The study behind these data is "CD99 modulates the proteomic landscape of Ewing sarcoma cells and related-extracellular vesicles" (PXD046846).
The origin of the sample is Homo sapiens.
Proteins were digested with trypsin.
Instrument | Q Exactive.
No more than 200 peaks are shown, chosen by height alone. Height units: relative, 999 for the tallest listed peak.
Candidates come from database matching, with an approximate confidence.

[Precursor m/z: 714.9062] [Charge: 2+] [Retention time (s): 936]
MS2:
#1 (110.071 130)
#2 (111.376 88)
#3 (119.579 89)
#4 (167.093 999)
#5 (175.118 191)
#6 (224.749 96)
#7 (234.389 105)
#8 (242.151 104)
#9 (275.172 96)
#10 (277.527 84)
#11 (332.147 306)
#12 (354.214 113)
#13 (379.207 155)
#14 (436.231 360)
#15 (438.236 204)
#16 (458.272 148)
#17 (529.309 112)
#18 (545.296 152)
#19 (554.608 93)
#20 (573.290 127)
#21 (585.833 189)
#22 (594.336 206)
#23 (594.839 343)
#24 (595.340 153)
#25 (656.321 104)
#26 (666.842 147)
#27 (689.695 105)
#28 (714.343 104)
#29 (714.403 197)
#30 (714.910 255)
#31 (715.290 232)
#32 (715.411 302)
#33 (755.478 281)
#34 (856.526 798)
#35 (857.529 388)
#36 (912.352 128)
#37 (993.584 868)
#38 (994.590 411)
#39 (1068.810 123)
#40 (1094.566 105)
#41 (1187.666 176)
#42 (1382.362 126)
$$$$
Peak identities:
175.118,y1 +R
458.272,y4 +SPV
529.309,y5 +A
755.478,y7 +LL
856.526,y8 +T
993.584,y9 +H
1187.666,y10 +H(+57.02)
594.336,y10^2
242.151,b2 +IQ
436.231,b3 +H(+57.02)
573.290,b4 +H
354.214,y3-NH3
656.321,b5-H2O
545.296,a4
714.910,precursor^2
332.147,internal H(+57.02)H
110.071,H immonium
715.411,precursor^2+i
857.529,y8+i
994.590,y9+i
Rank 1: IQH(+57.02)HTLLASPVR
Conf.: high
Lower-ranked matches: none found
Molecular formula: C63H105N21O17 | Precursor mass error: -1.3 ppm | Intensity explained: 58% | Cleavages seen: 7 of 11 | Organism: Bos taurus | Neutral mass: 1427.798 Da | Residues whose order the peaks leave open: I1-Q2, S9-V11